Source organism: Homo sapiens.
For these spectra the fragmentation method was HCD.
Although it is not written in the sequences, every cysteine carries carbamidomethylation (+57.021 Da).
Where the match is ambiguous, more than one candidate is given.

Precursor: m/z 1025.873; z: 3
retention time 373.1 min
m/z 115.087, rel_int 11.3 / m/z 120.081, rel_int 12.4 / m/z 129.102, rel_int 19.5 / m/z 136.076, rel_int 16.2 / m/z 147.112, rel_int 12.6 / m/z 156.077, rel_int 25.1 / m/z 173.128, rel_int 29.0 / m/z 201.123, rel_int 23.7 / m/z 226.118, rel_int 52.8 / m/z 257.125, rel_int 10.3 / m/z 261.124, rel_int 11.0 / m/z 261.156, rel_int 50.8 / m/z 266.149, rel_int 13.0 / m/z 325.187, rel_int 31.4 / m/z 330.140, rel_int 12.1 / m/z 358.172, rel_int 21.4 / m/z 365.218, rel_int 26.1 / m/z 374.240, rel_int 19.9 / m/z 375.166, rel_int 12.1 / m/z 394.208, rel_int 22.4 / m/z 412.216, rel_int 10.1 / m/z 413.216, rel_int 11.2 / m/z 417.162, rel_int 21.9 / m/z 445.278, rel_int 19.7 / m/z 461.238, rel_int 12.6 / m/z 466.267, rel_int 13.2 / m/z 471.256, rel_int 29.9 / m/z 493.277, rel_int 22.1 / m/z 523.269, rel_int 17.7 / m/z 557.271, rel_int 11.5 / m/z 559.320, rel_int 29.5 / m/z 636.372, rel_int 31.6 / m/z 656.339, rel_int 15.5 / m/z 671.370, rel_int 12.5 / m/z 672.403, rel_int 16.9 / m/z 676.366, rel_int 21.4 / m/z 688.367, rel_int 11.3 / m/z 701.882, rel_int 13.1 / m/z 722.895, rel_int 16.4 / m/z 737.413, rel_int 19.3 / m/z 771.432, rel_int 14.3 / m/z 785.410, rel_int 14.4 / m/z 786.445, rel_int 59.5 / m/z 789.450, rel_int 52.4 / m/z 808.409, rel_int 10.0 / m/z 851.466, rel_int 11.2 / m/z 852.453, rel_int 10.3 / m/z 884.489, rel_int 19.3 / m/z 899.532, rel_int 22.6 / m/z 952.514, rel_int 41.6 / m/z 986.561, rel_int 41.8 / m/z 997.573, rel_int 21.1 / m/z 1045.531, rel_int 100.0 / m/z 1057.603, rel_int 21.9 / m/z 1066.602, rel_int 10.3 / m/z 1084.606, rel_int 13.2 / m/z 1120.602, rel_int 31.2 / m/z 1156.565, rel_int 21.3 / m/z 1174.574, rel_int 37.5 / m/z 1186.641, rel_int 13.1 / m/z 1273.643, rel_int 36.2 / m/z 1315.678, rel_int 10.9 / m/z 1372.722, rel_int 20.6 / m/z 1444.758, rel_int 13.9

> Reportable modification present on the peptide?
Nope.

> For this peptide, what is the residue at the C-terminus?
It is histidine (H).

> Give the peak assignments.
[(156.077, "y1 +H"), (257.125, "y2 +T"), (358.172, "y3 +T"), (471.256, "y4 +L"), (671.370, "y6 +SI"), (785.410, "y7 +N"), (1045.531, "y9 +PY"), (523.269, "y9^2"), (1174.574, "y10 +E"), (1273.643, "y11 +V"), (1372.722, "y12 +V"), (676.366, "b6"), (789.450, "b7 +I"), (952.514, "b8 +Y"), (1120.602, "b10 +PA"), (722.895, "b13^2 +PQV"), (852.453, "b16^2 +STA"), (1156.565, "y10-18"), (771.432, "b7-18"), (173.128, "internal SI-28"), (201.123, "internal SI"), (226.118, "internal PQ"), (261.124, "internal YP"), (266.149, "internal PAP"), (325.187, "internal PQV"), (375.166, "internal PYN"), (394.208, "internal PAPQ"), (412.216, "internal PQVS"), (461.238, "internal LEFA"), (493.277, "internal PAPQV"), (688.367, "internal PYNSIL"), (120.081, "imm F"), (136.076, "imm Y")]

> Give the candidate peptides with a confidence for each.
SKLEFAIYPAPQVSTAVVEPYNSILTTH (99%)

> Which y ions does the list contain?
y1, y2, y3, y4, y6, y7, y9, y10, y11 and y12.